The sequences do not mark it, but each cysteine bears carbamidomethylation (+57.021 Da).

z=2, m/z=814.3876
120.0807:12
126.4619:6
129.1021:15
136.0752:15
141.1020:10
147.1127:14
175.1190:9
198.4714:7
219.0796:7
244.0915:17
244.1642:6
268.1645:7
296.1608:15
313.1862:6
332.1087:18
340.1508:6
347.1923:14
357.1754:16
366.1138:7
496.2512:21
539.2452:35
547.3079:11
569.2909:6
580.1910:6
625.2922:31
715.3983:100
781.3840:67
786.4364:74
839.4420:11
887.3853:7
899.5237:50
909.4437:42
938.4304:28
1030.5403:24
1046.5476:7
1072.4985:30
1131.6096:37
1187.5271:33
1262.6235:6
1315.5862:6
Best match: MSMM[Oxidation]TMLAPASLAEK (confidence 85%) or MSM[Oxidation]MTMLAPASLAEK (confidence 5%)
Too few site-determining ions to place the modification firmly.
Mods: oxidation on M4
Chemical formula: C67H118N16O22S4
Bond coverage: 8 of 14
Observed mass: 1626.761 Da
Residues whose order the peaks leave open: M1-S2, M3-M4, T5-M6, P9-A10, S11-L12, A13-E14
Assigned peaks (best match): y7+ = 715.3983 | y8+ = 786.4364 | y9+ = 899.5237 | y11+ = 1131.6096 | b3-H2O+ = 332.1087 | y1-H2O+ = 129.1021 | y1+ = 147.1127 | y3+ = 347.1923 | y5+ = 547.3079 | b2+ = 219.0796 | internal-SMM[Oxidation] = 366.1138 | b5-H2O+ = 580.1910 | internal-PASLAE = 569.2909
Likely interfering peptide: QAIQDYQGVESSFR, 2+, precursor 814.39. Ions: y1+ = 175.1190 | b3+ = 313.1862 | y4+ = 496.2512 | y5+ = 625.2922 | y7+ = 781.3840 | y8+ = 909.4437 | y9+ = 1072.4985 | y10+ = 1187.5271 | y11+ = 1315.5862

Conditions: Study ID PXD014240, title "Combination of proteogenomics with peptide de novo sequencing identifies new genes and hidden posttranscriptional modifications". Biological source: Sordaria macrospora. Conditions of this sample: strain: R19027 (wild type); genotype: wild type; genome: PRJNA391581; material: mycelium; time: 7 days; medium: BMM liquid medium; method: trypsin digestion, pH 8. Protease for the digest: trypsin.